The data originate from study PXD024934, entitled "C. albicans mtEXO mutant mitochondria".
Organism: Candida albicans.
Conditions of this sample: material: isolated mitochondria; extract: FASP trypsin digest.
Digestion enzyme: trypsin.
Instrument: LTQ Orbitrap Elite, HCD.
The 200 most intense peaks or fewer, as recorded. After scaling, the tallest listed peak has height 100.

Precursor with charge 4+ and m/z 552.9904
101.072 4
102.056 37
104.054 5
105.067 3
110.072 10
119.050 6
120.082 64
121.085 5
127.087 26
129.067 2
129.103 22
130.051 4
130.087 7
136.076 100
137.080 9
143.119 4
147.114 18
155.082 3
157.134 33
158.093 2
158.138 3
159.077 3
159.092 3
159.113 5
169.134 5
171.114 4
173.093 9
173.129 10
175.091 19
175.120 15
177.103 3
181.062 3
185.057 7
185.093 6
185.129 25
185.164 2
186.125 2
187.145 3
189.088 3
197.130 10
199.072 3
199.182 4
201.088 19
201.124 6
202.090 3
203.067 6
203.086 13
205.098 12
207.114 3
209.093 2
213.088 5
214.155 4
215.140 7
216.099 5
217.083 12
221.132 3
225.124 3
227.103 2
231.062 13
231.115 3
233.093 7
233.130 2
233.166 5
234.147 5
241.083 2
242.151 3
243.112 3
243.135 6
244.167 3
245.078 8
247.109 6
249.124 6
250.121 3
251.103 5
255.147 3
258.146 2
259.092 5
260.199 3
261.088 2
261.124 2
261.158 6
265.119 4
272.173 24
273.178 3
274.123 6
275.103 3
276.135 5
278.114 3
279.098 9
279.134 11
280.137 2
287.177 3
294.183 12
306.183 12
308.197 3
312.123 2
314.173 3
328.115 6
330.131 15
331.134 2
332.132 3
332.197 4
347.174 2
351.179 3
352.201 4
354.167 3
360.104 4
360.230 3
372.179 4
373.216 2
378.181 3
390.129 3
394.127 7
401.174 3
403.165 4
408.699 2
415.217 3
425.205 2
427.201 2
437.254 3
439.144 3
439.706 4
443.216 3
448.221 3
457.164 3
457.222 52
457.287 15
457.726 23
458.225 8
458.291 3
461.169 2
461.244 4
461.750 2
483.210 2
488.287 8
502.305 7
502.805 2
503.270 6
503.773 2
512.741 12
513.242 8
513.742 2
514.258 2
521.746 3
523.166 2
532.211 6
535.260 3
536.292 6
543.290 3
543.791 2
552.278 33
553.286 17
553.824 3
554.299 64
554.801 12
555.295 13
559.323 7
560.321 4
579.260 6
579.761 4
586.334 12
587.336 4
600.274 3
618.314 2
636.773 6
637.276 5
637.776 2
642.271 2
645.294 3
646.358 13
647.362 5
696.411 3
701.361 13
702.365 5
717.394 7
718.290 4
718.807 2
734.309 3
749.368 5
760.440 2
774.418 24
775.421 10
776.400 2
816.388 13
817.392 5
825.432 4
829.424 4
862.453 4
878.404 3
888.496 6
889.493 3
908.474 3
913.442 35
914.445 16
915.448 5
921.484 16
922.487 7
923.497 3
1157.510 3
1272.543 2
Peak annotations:
mz,ion
136.076,imm(Y)
457.222,y8++
102.056,imm(E)
913.442,y8+
272.173,y2+
457.726,y8++ isotope
175.091,a2+
914.445,y8+ isotope
330.131,AEE internal
457.287,y4+
175.120,y1+
816.388,y7+
203.086,b2+
701.361,y6+
586.334,y5+
512.741,y9-H2O++
137.080,imm(Y) isotope
513.242,y9-H2O++ isotope
458.225,y8++ 2nd isotope
394.127,YDD internal
532.211,b5+
274.123,b3+
636.773,y11++
579.260,y10++
328.115,PDD internal
915.448,y8+ 2nd isotope
104.054,imm(M)
817.392,y7+ isotope
702.365,y6+ isotope
637.276,y11++ isotope
360.104,DDE internal
372.179,EEL internal
403.165,b4+
587.336,y5+ isotope
579.761,y10++ isotope
458.291,y4+ isotope
448.221,y8-H2O++
332.132,MAE internal
645.294,b6+
354.167,EEL-H2O internal
273.178,y2+ isotope
255.147,y2-NH3+
521.746,y9++
443.216,AEEL internal
1157.510,y10+
461.169,MAEE internal
513.742,y9-H2O++ 2nd isotope
408.699,y7++
331.134,AEE internal isotope
637.776,y11++ 2nd isotope
523.166,EYDD internal
158.093,y1-NH3+
312.123,AEE-H2O internal
1272.543,y11+
Match: AMAEELEYDDEPDDEGKPR
Probability: 99%
Not ruled out: none
Mods: none
Molecular formula: C91H137N23O39S
Precursor mass error: +7.2 ppm
Bond coverage: 15 of 18
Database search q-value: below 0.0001
Organism: Candida albicans
Measured neutral mass: 2207.932 Da